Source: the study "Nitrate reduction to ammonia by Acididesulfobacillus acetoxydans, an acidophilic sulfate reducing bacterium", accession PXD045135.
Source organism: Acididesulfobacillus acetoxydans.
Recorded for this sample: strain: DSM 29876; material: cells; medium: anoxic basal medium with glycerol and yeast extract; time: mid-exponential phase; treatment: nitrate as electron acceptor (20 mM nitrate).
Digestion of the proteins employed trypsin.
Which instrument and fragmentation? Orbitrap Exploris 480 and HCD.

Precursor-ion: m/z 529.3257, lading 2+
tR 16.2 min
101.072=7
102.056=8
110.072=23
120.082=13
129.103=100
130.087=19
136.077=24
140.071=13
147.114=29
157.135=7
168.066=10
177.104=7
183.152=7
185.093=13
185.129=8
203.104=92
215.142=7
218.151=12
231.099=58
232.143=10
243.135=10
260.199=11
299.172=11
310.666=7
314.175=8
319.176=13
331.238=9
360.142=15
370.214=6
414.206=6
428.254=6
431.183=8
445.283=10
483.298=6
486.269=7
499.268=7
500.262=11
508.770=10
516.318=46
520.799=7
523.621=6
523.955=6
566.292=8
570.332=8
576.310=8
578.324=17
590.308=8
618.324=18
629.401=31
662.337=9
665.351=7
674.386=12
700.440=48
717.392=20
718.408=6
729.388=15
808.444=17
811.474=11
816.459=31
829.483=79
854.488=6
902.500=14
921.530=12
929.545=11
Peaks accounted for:
y2: 232.14
y6: 618.32
y7: 717.39
y8: 816.46
y9: 929.55
Rank 1: KLVVSLADGR
ID confidence: fairly high
Competing matches: none
Elemental formula: C46H84N14O14
Calculated monoisotopic mass: 1056.6291 Da
Precursor mass error: +7.3 ppm
Bond coverage: 5 of 9
Organism: Acididesulfobacillus acetoxydans
Measured neutral mass: 1056.637 Da
Order not fixed by the main ion series: S5-D8, G9-R10
Likely also present: TEEAIANLAK, charge 2, m/z 530.29; its peaks: y1 147.11, y2 218.15, b2 231.10, y3 331.24, b3 360.14, b4 431.18, y5 516.32, y6 629.40, y7 700.44, y8 829.48